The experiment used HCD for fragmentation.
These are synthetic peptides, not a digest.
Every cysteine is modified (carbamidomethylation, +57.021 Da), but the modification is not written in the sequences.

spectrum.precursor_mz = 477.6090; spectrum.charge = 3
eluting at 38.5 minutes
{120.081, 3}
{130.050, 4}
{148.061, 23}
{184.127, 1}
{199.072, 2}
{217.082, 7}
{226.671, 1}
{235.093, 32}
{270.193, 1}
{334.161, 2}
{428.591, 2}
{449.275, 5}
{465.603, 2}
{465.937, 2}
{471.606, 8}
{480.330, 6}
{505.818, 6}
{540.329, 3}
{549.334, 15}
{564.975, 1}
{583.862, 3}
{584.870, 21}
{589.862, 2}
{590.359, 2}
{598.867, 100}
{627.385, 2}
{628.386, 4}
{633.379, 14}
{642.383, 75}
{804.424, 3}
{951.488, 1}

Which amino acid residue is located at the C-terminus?
E, that is, glutamate.

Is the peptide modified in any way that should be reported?
None.

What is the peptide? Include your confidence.
1. RLPIFNRISVSE (very high)

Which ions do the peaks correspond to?
598.867	b10++
642.383	b11++
235.093	y2
148.061	y1
549.334	b9++
633.379	b11-H2O++
471.606	precursor-H2O+++
217.082	y2-H2O
505.818	b8++
480.330	b4
449.275	b7++
130.050	y1-H2O
804.424	y7
120.081	imm(F)
540.329	b9-H2O++
590.359	b10-NH3++
589.862	b10-H2O++
334.161	y3
951.488	y8
270.193	b2
184.127	b3++

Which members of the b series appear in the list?
b2, b3, b4, b7, b8, b9, b10 and b11.

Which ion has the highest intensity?
The signal at m/z 598.867 corresponds to b10++, namely the first 10 residues (RLPIFNRISV), charge 2+.